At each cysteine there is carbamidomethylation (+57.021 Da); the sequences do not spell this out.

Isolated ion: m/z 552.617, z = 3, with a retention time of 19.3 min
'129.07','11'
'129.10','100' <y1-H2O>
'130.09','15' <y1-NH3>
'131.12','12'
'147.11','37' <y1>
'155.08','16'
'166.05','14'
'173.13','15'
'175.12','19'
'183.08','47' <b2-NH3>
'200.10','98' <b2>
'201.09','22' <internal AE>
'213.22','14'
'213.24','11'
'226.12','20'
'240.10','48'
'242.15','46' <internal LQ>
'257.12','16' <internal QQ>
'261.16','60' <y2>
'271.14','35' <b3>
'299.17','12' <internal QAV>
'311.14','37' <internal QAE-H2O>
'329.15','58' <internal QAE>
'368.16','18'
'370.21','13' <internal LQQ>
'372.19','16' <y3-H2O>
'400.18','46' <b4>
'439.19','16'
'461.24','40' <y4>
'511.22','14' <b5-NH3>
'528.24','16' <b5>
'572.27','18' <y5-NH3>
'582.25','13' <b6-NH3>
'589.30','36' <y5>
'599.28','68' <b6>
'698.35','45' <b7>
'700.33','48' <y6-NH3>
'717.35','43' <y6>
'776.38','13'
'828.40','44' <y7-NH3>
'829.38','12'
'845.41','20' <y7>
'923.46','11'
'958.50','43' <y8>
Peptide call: AQAEQAVLQQQAENK [0.99]
Chemical formula: C68H114N22O26
Theoretical neutral mass: 1654.8275 Da
Bonds covered: 12 of 14
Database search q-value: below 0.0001
Neutral mass: 1654.829 Da
Order not shown by the fragments: A1-Q2, A12-E13

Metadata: Sample source (organism): Microbacterium sp. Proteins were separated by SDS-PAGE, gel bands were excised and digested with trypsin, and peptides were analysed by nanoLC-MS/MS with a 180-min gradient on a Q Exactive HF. Conditions of this sample: strain: HG3. Protein digestion was performed with trypsin. Measured on Q Exactive HF.